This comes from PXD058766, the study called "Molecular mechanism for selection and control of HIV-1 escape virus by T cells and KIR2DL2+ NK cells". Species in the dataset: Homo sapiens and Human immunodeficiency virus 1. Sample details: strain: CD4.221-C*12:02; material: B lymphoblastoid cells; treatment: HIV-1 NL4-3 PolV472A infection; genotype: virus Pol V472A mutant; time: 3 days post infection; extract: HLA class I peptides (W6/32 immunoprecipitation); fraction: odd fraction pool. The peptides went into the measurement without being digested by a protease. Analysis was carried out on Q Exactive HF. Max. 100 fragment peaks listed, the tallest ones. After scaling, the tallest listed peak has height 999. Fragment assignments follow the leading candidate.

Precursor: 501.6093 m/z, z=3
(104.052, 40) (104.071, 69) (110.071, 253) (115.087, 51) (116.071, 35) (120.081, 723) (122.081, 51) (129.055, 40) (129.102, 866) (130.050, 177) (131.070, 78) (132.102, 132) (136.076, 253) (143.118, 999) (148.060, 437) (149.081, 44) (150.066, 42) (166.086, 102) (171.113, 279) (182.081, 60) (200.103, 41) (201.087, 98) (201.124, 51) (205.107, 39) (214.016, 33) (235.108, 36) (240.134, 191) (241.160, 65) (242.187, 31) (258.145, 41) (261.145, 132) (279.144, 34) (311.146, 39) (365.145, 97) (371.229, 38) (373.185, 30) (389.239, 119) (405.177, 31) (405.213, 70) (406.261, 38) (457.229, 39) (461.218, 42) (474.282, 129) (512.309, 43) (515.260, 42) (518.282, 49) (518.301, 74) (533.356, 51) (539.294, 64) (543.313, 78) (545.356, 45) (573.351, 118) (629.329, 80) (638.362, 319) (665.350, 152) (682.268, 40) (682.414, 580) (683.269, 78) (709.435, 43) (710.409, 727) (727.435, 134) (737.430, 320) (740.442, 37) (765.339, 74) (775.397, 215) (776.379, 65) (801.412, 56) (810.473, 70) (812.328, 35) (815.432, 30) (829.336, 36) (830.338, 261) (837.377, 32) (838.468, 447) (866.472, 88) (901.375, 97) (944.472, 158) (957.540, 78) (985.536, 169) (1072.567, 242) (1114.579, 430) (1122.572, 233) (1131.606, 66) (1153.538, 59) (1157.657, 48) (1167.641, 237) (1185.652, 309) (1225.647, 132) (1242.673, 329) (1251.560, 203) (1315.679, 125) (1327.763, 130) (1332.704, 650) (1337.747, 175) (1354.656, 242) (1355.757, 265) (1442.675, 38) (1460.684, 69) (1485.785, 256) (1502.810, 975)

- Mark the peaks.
  y1 = 148.060; y2 = 261.145; y3 = 389.239; y4 = 518.282; y5 = 665.350; y10 = 1332.704; b2 = 171.113; b4 = 474.282; b5 = 573.351; b6 = 710.409; b7 = 838.468; b8 = 985.536; b9 = 1114.579; b10 = 1242.673; b11 = 1355.757; y1-H2O = 130.050; y3-H2O = 371.229; y6-H2O = 775.397; y6-NH3 = 776.379; y7-NH3++ = 457.229; y10-NH3 = 1315.679; b10-NH3 = 1225.647; b11-H2O = 1337.747; a2 = 143.118; a5 = 545.356; a6 = 682.414; a7 = 810.473; a8 = 957.540; a11 = 1327.763; precursor = 1502.810; int EK-H2O = 240.134; int KI = 242.187; int EK = 258.145; int QFE = 405.177; int FEK = 405.213; int FEKI = 518.301; immonium H = 110.071; immonium F = 120.081

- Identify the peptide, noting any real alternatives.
  GIFRVHQFEKIE
How sure: very strong, 99%
Next best: none found

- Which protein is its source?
  Serine--tRNA ligase, cytoplasmic (SARS1, P49591, Homo sapiens), residues 314 to 325.

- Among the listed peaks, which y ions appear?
  y1, y2, y3, y4, y5 and y10.

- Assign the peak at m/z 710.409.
  m/z 710.409 is b6: the first 6 residues (GIFRVH), charge 1+.